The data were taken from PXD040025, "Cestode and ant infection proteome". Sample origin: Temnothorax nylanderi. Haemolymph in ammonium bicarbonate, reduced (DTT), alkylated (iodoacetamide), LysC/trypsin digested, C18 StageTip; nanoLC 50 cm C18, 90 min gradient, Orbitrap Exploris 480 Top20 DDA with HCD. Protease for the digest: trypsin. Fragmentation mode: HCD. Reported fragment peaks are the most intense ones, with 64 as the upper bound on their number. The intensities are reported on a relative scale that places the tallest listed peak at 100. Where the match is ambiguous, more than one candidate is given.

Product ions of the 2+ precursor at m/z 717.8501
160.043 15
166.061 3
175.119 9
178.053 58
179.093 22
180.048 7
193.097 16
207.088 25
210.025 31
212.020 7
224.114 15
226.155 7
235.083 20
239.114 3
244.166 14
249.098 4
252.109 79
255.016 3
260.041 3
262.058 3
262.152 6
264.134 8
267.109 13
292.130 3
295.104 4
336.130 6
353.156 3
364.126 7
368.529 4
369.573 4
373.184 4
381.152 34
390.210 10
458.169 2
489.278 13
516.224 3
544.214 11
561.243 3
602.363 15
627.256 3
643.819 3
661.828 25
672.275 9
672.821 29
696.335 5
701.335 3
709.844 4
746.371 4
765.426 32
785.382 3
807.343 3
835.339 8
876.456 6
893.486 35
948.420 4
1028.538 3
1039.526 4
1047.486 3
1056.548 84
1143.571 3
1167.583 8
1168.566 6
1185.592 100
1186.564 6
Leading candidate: [Carbamidomethyl]-YADGPKPEEFPK
Confidence: unlikely, 30%
Other contenders: none close
Assigned peaks: a(1) at 193.097; y(2) at 244.166; a(2) at 264.134; y(2)-H2O at 226.155; y(6) at 746.371; b(2) at 292.130; y(9) at 1028.538; y(10) at 1143.571